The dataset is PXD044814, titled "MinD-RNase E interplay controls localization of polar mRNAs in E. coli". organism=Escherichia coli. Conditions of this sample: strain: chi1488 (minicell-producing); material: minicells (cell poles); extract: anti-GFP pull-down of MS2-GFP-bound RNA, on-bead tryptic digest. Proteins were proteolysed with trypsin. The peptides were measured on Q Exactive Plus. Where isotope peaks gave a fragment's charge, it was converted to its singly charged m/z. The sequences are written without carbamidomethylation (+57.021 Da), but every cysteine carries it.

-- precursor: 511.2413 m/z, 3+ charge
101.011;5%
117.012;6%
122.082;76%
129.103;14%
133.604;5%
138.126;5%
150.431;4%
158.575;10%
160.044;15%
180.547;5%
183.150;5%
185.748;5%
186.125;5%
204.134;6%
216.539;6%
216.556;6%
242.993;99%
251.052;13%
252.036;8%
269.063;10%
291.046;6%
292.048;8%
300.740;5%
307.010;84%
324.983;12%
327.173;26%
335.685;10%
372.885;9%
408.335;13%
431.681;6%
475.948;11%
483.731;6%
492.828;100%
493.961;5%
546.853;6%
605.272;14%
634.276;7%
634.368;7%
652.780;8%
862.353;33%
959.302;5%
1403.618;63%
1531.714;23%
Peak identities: 204.134 [y2]; 605.272 [y6]; 862.353 [y8]; 431.681 [y8^2]; 652.780 [y12^2]; 1403.618 [y13]; 335.685 [b6^2]; 129.103 [y1-H2O]; 186.125 [y2-H2O]; 327.173 [b6-NH3^2]; 1531.714 [prec]
First choice: KVGRNDPCPCGSGK - 0.90
Molecular formula: C60H102N22O21S2
Calculated monoisotopic mass: 1530.7031 Da
Mass error: -0.7 ppm
Matched intensity: 27%
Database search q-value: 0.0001
Protein: Protein translocase subunit SecA (secA, Q8X996)
Precursor neutral mass: 1530.702 Da